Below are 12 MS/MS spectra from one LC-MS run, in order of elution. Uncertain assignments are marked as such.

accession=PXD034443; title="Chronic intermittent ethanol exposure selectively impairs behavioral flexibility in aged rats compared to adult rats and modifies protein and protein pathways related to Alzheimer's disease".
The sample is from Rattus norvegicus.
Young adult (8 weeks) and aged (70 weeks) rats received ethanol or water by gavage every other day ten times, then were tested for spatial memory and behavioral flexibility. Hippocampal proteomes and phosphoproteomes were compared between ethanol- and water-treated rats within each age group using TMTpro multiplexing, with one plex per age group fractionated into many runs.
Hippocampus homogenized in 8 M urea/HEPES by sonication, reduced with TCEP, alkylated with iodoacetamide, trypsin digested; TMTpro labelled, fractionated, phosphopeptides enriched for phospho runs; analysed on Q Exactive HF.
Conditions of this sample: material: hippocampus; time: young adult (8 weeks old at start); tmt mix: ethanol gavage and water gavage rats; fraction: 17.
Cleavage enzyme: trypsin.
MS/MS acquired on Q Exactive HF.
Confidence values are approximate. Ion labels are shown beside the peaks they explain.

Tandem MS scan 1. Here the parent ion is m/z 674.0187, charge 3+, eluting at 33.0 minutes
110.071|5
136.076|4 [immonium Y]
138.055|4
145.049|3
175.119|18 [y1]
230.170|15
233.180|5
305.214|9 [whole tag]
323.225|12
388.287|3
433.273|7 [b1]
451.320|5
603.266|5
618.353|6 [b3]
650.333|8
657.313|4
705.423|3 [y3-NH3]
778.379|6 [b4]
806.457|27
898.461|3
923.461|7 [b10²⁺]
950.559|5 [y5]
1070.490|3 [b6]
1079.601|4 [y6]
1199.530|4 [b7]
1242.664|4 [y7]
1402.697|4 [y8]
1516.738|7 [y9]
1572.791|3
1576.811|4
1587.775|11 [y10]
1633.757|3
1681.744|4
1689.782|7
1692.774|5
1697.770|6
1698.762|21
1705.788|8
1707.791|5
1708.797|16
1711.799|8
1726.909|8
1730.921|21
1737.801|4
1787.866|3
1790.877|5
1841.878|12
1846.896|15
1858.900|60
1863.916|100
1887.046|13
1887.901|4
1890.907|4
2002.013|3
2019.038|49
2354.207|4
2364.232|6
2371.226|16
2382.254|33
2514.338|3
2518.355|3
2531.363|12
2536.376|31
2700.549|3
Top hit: [+304.2071]-QANC[+57.0215]YEEVK[+304.2071]DR [0.99]
Elemental formula: C73[13C]14H140N20[15N]4O28S; Protein match: Cofilin-1 (Cfl1, P45592)

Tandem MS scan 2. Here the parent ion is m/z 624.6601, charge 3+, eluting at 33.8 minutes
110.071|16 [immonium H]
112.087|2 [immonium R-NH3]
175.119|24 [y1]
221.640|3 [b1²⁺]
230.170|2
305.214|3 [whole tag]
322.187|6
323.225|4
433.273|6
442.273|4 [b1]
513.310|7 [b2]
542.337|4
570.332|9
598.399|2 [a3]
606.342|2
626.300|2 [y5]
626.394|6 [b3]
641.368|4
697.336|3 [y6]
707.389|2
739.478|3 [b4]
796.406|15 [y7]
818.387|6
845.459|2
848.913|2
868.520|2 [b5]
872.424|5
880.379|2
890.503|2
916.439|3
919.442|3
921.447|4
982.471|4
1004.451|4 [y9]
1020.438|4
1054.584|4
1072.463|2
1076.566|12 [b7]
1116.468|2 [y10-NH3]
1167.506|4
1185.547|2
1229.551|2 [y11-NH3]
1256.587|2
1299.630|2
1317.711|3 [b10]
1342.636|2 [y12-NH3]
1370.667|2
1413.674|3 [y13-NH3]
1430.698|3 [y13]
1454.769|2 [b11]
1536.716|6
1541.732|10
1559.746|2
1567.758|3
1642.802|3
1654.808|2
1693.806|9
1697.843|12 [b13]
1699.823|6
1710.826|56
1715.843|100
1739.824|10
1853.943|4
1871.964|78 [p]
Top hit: [+304.2071]-HALLEADVAAHQDR plus a sodium ion in place of a proton (+21.982 Da), site not determined [0.90]

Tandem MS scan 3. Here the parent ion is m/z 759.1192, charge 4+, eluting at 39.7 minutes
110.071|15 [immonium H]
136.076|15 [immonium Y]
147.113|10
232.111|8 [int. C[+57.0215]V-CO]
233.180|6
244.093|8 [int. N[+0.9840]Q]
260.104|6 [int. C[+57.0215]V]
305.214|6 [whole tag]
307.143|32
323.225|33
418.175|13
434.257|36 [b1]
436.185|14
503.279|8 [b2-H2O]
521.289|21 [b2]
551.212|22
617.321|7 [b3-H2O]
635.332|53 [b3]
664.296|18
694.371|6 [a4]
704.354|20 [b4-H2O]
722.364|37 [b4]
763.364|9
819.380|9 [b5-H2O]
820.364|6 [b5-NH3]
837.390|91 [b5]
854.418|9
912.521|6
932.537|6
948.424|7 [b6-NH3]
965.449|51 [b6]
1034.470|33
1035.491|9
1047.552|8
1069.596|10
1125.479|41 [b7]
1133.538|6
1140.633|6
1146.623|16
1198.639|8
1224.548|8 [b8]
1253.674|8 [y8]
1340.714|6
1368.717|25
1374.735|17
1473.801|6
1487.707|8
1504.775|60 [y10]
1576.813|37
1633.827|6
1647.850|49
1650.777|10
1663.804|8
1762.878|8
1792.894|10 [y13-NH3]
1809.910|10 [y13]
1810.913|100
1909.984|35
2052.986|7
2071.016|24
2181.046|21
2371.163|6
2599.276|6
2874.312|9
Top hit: [+304.2071]-ESNSN[+0.9840]QC[+57.0215]VYAAHNSVVIDEC[+57.0215]K[+304.2071] [0.99]
Elemental formula: C114[13C]14H203N31[15N]4O45S2

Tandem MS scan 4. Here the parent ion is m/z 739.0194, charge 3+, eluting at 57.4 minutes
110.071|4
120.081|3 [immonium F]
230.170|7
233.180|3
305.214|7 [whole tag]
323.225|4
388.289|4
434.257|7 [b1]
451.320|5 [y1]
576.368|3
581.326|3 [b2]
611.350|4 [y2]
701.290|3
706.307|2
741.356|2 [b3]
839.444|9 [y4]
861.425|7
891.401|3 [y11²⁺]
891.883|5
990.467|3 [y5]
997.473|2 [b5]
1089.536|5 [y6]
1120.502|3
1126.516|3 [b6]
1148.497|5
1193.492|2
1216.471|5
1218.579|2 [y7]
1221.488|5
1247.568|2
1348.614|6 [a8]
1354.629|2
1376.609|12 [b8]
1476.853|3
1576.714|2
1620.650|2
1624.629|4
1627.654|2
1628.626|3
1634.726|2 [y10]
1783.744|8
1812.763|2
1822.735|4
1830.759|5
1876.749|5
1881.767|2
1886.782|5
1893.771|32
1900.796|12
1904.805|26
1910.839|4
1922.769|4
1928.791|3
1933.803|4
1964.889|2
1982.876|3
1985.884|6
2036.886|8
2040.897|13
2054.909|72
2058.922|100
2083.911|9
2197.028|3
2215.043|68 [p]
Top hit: [+304.2071]-EFC[+57.0215]QQEVEPMC[+57.0215]K[+304.2071] with a sodium ion in place of a proton (+21.982 Da) (unlocalised) [0.40]

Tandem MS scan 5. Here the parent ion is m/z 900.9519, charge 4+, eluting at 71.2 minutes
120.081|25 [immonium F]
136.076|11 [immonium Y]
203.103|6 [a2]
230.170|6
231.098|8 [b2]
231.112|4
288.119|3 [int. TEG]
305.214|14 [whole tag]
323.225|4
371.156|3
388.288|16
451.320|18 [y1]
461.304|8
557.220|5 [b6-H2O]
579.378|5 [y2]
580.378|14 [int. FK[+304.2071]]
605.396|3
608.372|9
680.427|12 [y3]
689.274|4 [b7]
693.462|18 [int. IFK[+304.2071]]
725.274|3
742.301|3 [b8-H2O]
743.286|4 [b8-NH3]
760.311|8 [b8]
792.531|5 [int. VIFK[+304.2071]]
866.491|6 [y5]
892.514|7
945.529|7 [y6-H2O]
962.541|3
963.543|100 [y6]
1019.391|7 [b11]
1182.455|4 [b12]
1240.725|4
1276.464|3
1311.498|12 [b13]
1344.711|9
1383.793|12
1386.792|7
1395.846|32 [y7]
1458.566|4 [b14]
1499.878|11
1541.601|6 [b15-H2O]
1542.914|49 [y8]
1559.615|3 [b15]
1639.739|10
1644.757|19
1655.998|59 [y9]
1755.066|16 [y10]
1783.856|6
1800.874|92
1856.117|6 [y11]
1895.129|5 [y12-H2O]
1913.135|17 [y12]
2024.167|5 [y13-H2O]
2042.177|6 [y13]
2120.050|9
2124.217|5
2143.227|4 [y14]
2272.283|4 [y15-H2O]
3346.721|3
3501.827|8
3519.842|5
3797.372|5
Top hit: TEDGTANAGSDYEFTEGTVIFK[+304.2071]PGETQK[+304.2071] [0.99]
Elemental formula: C145[13C]14H244N34[15N]4O56; Protein match: Sodium/calcium exchanger 1 (Slc8a1, Q01728)

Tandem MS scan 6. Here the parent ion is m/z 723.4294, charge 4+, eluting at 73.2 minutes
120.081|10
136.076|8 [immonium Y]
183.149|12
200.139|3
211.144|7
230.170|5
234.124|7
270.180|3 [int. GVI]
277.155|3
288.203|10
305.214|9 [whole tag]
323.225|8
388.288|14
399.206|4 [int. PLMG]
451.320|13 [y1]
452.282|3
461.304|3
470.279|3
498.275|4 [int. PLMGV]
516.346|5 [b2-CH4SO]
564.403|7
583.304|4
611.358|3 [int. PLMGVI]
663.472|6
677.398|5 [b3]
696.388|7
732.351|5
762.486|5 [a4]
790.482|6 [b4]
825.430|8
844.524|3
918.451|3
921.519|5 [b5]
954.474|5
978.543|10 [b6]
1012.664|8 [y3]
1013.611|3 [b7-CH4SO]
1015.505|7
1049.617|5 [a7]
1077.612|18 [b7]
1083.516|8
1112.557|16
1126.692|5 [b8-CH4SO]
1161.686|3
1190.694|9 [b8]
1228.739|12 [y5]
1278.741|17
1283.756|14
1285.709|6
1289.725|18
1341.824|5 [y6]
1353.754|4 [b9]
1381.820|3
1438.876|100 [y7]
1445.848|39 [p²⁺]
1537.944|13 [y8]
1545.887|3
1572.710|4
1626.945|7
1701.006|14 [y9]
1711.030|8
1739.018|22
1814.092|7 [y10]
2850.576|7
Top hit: M[+15.9949]K[+304.2071]PLMGVIYVPLTDK[+304.2071]EK[+304.2071] [0.90] / MK[+304.2071]P[+15.9949]LMGVIYVPLTDK[+304.2071]EK[+304.2071] [0.10]
Elemental formula: C114[13C]21H227N23[15N]6O34S2; Protein match: Protein-L-isoaspartate(D-aspartate) O-methyltransferase (Pcmt1, P22062)

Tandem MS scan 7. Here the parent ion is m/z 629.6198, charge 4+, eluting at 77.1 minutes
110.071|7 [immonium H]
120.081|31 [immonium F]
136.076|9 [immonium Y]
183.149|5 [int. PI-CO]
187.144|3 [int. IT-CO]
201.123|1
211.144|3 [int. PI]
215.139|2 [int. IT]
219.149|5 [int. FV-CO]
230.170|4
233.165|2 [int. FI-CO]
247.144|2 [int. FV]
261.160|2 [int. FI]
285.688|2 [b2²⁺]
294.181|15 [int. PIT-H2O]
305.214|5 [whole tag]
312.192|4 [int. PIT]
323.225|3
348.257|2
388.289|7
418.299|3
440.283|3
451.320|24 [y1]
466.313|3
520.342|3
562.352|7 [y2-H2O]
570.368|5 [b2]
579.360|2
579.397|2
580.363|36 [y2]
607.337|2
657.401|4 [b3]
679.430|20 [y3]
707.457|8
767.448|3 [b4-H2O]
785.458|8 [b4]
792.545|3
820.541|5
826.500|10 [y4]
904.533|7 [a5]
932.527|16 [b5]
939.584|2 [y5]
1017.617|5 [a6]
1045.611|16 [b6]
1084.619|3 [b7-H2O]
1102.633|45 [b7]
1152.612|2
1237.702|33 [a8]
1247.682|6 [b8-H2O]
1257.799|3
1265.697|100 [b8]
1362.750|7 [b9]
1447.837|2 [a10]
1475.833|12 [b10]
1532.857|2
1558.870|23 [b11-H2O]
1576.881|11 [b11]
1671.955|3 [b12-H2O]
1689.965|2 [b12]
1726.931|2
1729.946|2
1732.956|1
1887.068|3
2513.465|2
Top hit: K[+304.2071]HSQFIGYPITLFVEK[+304.2071] [0.99]
Elemental formula: C108[13C]14H189N23[15N]4O29

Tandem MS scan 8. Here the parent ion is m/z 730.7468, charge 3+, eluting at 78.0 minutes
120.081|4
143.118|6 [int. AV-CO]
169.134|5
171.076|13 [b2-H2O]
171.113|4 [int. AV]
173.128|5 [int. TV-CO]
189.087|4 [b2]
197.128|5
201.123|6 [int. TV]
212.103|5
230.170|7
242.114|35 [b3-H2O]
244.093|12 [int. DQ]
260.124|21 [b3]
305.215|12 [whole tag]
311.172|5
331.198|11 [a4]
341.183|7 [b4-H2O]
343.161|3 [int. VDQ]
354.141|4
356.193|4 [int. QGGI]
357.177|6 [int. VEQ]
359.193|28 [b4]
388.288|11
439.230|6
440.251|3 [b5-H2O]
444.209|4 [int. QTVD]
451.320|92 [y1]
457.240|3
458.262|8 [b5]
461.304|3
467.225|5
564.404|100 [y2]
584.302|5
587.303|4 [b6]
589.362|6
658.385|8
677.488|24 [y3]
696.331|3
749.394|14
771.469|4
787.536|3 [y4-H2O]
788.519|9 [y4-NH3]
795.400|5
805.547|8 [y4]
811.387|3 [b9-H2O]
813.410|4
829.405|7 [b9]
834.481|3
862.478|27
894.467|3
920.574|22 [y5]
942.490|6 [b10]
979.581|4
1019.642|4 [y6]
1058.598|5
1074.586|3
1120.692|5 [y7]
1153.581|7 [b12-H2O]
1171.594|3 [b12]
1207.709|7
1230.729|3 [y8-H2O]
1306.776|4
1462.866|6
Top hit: STAVVEQGGIQTVDQLIK[+304.2071] [0.99]
Elemental formula: C89[13C]7H165N23[15N]2O32; Protein match: Programmed cell death 6-interacting protein (Pdcd6ip, Q9QZA2)

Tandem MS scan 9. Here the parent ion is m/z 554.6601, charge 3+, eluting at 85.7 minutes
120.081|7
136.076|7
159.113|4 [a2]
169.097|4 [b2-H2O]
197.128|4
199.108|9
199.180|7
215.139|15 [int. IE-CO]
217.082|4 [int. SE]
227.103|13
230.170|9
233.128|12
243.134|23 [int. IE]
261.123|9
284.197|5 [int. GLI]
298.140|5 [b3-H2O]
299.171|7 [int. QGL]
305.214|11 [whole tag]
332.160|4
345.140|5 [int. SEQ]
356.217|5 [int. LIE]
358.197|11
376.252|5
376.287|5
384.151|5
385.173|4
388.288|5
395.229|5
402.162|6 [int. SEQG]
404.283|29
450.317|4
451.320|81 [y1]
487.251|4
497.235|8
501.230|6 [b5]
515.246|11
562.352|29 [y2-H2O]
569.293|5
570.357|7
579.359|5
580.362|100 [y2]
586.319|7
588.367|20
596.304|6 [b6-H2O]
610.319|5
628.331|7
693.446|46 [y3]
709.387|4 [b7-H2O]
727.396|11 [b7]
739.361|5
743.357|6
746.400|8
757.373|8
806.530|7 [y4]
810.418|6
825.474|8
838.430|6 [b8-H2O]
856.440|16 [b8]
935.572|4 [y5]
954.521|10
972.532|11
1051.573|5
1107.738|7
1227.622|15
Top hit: VSEQGLIEILEK[+304.2071] [0.99]
Elemental formula: C68[13C]7H129N15[15N]2O24; Protein match: Programmed cell death 5 (Pdcd5, A0ABK0M823)

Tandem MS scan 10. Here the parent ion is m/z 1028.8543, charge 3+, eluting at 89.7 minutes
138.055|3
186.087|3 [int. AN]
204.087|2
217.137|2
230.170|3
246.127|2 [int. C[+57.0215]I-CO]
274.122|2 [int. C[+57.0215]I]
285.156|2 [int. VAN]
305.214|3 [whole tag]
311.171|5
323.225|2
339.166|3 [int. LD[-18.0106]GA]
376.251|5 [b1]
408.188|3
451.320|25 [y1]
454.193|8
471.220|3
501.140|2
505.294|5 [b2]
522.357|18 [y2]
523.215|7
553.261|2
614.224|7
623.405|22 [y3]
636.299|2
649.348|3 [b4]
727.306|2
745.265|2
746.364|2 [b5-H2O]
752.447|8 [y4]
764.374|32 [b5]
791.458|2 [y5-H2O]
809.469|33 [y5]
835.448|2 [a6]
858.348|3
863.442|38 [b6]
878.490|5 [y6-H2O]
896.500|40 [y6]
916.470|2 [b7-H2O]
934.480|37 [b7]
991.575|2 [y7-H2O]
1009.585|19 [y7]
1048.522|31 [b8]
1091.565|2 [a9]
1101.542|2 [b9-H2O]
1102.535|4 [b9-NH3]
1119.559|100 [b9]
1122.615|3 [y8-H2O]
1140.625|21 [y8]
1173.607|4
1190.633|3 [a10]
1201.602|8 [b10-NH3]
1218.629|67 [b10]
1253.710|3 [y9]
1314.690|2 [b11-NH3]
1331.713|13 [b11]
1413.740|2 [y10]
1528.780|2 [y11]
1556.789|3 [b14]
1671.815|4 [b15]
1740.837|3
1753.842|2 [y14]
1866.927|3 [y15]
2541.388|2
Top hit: [+304.2071]-AEGSDVANAVLD[-18.0106]GADC[+57.0215]IMLSGETAK[+304.2071] [0.80] / [+304.2071]-AEGSDVANAVLDGAD[-18.0106]C[+57.0215]IMLSGETAK[+304.2071] [0.05]

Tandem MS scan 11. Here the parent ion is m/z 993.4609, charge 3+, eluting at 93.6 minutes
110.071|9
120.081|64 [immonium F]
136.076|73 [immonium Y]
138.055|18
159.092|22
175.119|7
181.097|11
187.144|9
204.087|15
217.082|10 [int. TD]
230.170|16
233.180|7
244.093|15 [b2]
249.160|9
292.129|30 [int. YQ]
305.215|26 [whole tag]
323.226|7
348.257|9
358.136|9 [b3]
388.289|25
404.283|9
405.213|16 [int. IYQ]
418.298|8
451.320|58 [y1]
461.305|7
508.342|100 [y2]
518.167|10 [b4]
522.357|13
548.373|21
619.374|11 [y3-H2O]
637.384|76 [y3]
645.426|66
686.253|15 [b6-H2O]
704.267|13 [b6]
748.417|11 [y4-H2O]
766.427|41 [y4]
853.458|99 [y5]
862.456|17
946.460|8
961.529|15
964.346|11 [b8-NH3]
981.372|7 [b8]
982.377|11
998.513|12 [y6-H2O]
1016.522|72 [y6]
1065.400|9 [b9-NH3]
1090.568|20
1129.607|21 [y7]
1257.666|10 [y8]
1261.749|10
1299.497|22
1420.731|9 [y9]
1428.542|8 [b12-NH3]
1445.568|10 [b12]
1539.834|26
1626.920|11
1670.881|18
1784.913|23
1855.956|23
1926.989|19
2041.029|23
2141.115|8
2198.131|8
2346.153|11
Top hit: NENC[+57.0215]SVNYTTDFIYQLYSEEGK[+304.2071] [0.99]
Elemental formula: C124[13C]7H193N29[15N]2O46S; Protein match: ATP-dependent 6-phosphofructokinase, platelet type (Pfkp, P47860)

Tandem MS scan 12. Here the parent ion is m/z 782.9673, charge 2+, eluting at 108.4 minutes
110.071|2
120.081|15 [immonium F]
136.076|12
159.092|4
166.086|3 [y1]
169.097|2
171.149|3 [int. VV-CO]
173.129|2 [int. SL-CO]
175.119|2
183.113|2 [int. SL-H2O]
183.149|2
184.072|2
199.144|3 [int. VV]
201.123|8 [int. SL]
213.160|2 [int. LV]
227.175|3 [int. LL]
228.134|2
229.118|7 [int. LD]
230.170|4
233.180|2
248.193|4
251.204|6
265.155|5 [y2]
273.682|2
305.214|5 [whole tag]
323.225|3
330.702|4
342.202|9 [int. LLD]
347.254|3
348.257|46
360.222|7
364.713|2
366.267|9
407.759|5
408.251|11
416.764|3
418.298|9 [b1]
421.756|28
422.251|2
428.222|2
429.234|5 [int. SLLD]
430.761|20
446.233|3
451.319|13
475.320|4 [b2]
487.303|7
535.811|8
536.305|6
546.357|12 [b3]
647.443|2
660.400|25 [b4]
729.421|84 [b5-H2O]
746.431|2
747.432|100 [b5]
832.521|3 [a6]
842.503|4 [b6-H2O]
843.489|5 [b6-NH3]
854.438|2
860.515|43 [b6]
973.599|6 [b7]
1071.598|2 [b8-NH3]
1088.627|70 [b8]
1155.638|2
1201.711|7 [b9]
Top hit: [+304.2071]-LGANSLLDLVVF [0.99]
Elemental formula: C67[13C]7H122N14[15N]2O20; Protein match: Succinate dehydrogenase [ubiquinone] flavoprotein subunit, mitochondrial (Sdha, Q920L2)